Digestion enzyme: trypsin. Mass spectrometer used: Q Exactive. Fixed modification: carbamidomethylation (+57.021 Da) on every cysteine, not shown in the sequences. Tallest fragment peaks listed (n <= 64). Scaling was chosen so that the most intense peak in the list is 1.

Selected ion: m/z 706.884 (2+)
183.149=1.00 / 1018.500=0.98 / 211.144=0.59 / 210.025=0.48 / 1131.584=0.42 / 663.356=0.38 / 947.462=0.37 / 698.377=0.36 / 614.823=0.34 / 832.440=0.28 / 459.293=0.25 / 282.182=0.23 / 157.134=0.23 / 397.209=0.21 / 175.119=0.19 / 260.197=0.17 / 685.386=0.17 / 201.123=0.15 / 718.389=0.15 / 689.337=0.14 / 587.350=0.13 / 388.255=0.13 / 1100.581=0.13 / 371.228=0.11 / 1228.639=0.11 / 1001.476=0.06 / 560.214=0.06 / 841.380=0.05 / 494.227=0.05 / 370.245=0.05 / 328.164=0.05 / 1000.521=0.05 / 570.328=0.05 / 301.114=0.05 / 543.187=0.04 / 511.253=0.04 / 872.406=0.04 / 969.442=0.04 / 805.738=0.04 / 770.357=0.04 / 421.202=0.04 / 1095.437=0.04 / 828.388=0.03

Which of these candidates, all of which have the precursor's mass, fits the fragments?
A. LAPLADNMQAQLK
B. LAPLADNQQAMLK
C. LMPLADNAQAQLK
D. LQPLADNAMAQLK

Candidate A, LAPLADNMQAQLK.

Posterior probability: 99%
Ions assigned:
- 183.15: internal PL-CO
- 1018.50: y9
- 211.14: internal PL
- 1131.58: y10
- 947.46: y8
- 698.38: precursor-NH3++
- 614.82: y11++
- 832.44: y7
- 459.29: y4
- 282.18: b3
- 157.13: a2
- 397.21: internal PLAD
- 260.20: y2
- 718.39: y6
- 587.35: y5
- 388.26: y3
- 371.23: y3-NH3
- 1228.64: y11
- 1001.48: y9-NH3
- 370.25: y3-H2O
- 328.16: internal QAQ
- 570.33: y5-NH3
- 301.11: internal ADN
- 511.25: internal PLADN